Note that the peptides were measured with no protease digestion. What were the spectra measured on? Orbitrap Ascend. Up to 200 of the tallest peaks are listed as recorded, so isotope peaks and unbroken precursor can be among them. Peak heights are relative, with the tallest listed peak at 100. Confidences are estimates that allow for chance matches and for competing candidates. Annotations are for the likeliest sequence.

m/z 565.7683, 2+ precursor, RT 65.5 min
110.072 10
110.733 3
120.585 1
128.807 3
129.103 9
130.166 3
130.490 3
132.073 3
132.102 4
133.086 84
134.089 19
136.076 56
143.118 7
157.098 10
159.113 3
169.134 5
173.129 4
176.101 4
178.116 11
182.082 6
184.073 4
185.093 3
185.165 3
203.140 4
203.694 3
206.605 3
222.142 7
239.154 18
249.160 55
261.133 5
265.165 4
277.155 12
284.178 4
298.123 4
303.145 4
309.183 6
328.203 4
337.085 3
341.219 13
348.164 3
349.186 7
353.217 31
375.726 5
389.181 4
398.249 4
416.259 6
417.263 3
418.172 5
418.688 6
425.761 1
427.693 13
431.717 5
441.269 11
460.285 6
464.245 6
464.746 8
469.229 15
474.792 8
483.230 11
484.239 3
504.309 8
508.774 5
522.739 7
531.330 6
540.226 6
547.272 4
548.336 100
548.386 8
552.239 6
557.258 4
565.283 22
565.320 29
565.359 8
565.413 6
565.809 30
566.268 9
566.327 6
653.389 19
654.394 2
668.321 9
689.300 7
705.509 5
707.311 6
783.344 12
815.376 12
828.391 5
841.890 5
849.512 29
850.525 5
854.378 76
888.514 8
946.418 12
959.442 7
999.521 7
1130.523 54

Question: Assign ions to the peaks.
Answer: 303.145 is y2, 418.172 is y3, 668.321 is y5, 783.344 is y6, 854.378 is y7, 427.693 is y7²⁺, 484.239 is y8²⁺, 277.155 is b2, 828.391 is b7, 483.230 is b8²⁺, 418.688 is y7-H2O²⁺, 249.160 is a2, 557.258 is precursor-NH3²⁺, 1130.523 is precursor, 110.072 is Imm-H, 136.076 is Imm-Y

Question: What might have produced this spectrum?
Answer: {"YIADHLDHF": "secure, 99%"}

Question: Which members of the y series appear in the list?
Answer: y2, y3, y5, y6, y7 and y8.

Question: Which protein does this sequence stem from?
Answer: OTU domain-containing protein 1 (OTUD1, Q5VV17), residues 346 to 354.